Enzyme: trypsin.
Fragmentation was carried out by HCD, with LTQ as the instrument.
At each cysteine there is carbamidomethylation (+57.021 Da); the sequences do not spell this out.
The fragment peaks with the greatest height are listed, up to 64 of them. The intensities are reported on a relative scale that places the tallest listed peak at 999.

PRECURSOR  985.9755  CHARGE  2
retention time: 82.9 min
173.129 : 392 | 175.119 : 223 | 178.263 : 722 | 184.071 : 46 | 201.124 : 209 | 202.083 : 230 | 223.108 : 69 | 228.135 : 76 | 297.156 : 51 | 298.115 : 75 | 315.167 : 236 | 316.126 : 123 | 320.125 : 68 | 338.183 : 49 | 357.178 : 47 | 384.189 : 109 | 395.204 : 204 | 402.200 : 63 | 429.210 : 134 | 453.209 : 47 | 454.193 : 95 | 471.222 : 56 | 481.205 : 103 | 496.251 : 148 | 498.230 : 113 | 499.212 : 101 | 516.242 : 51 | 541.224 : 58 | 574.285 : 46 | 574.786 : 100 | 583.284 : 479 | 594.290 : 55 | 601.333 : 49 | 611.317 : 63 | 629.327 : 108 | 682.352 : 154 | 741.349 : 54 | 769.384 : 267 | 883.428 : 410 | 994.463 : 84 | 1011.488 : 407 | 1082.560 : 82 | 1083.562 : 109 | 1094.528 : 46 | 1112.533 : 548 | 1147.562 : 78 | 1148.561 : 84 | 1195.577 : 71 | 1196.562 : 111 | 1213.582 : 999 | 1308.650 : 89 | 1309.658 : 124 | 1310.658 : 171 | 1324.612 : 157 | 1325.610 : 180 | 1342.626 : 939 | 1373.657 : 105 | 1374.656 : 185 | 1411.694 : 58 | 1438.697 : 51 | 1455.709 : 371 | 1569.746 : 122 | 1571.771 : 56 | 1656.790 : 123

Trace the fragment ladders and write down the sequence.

For precursor m/z 985.9755 and charge 2+: neutral mass 1969.936 Da.

Starting from water plus a proton (19.018), the y series reads from the C-terminus:
y1 175.119: +156.101 = R
y2 338.183: +163.064 = Y
y3 395.204: +57.021 = G
y4 496.251: +101.047 = T
y5 583.284: +87.033 = S
y6 682.352: +99.068 = V
y7 769.384: +87.032 = S
y8 883.428: +114.044 = N
y9 1011.488: +128.060 = Q
y10 1112.533: +101.045 = T
y11 1213.582: +101.049 = T
y12 1342.626: +129.044 = E
y13 1455.709: +113.083 = L/I
y14 1569.746: +114.037 = N
y15 1656.790: +87.044 = S
Last y ion to whole peptide (MH+): 314.15 = a gap (could be Q + W, in either order)

b series, read from the N-terminus, beginning at a proton (1.007):
b2 201.124: +200.117 = a gap (could be L/I + S, or T + V, in either order)
b3 315.167: +114.043 = N
b4 402.200: +87.033 = S
b5 516.242: +114.042 = N
b6 629.327: +113.085 = L/I

Partial sequence: [200.117 Da]NSNLETTQNSVSTGYR. L is written for L/I.

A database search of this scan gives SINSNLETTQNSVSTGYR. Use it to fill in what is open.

SI weighs 200.116, for the gap of 200.117.
The peptide's calculated mass is 1969.934 Da.

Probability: 0.99
Peaks accounted for: a2 at 173.13; y1 at 175.12; NS-H2O internal at 184.07; b2 at 201.12; NS internal at 202.08; IN internal at 228.14; b3-H2O at 297.16; NSN-H2O internal at 298.12; b3 at 315.17; NSN internal at 316.13; y2 at 338.18; NLE internal at 357.18; b4-H2O at 384.19; y3 at 395.20; b4 at 402.20; INSN internal at 429.21; y4 at 496.25; b5-H2O at 498.23; b5-NH3 at 499.21; b5 at 516.24; y5 at 583.28; a6 at 601.33; b6-H2O at 611.32; b6 at 629.33; y6 at 682.35; b7-NH3 at 741.35; y7 at 769.38; y8 at 883.43; y9-NH3 at 994.46; y9 at 1011.49; y10-H2O at 1094.53; y10 at 1112.53; y11-H2O at 1195.58; y11-NH3 at 1196.56; y11 at 1213.58; y12-H2O at 1324.61; y12-NH3 at 1325.61; y12 at 1342.63; y13 at 1455.71; y14 at 1569.75; y15 at 1656.79